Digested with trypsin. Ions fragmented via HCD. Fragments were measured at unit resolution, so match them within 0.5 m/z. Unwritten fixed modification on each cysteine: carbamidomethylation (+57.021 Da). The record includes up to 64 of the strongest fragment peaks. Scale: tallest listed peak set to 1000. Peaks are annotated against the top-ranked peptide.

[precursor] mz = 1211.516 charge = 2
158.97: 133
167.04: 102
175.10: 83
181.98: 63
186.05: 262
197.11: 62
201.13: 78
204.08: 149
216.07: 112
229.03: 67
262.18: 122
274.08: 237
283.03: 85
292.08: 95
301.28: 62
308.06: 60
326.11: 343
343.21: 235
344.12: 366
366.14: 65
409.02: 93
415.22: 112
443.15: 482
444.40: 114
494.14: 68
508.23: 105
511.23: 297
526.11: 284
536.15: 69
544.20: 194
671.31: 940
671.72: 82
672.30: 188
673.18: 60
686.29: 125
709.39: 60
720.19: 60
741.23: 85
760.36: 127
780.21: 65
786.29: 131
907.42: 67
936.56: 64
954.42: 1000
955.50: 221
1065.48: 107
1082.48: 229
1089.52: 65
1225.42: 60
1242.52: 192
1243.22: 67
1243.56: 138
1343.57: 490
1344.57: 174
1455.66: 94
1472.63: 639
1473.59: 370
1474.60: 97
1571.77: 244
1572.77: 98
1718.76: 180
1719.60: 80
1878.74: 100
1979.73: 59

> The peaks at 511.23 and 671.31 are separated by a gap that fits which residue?
The spacing of 160.08 matches cysteine (C) with carbamidomethylation, whose residue mass is 160.03.

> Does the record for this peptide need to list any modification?
Modified: yes (carbamylation on the N-terminus).

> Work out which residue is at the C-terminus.
Arginine, i.e. R.

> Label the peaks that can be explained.
y_1+	175.10
y_3+	343.21
y_5+	511.23
y_6+	671.31
y_7+	786.29
y_9+	954.42
y_10+	1082.48
y_11+	1242.52
y_12+	1343.57
y_13+	1472.63
y_14+	1571.77
y_15+	1718.76
y_16+	1878.74
y_17+	1979.73
b_1+	158.97
b_2+	216.07
b_3+	344.12
b_4+	443.15
b_5+	544.20
y_2-NH3+	229.03
y_5-NH3+	494.14
y_9-H2O+	936.56
y_10-NH3+	1065.48
y_11-NH3+	1225.42
y_13-NH3+	1455.66
b_3-H2O+	326.11
b_5-H2O+	526.11
b_6-H2O+	686.29
a_4+	415.22
y_9+ isotope	955.50
y_12+ isotope	1344.57
y_13+ isotope	1473.59
y_14+ isotope	1572.77
y_15+ isotope	1719.60

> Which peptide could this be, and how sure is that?
(+43.01)-DGQVTCFVETCQPADCPAPAR
Estimated probability: 85%
Alternatives: none found

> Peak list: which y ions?
y1, y3, y5, y6, y7, y9, y10, y11, y12, y13, y14, y15, y16 and y17.

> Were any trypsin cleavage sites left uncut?
No.

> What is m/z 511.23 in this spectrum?
Peak at m/z 511.23, assigned y_5+: the last 5 residues (PAPAR), charge 1+.

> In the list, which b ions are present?
b1, b2, b3, b4 and b5.